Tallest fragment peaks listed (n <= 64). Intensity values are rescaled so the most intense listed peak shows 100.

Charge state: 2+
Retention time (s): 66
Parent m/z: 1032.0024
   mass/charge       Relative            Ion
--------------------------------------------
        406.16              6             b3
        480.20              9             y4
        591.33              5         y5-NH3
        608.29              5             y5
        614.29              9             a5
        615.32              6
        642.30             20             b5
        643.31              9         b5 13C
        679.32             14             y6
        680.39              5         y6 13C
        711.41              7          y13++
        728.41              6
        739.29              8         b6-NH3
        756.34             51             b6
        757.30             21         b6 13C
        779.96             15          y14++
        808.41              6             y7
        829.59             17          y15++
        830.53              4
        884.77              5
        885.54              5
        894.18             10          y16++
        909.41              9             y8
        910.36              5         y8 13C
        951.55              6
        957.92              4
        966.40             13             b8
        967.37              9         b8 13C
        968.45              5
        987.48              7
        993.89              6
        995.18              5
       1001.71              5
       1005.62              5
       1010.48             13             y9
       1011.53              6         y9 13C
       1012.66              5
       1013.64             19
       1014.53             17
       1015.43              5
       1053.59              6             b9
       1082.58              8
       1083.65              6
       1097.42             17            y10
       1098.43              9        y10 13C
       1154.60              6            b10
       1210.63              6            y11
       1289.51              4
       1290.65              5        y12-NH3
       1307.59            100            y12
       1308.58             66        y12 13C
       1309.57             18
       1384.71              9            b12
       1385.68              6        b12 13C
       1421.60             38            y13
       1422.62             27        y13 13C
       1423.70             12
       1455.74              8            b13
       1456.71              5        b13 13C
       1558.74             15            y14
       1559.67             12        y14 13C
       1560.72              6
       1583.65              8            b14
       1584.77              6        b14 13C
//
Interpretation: YIEVHNPLSTTEAQFEGK
Certainty: very strong, 99%
Not ruled out: nothing close
Modifications: none
Elemental formula: C92H139N23O31
Intensity explained: 78%
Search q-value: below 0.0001
Order not shown by the fragments: Y1-I2, F15-K18

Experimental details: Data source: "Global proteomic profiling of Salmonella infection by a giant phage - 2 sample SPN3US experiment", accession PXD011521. Digestion: trypsin. Data were collected on LTQ Orbitrap Velos. Fragments were measured at unit resolution, so match them within 0.5 m/z.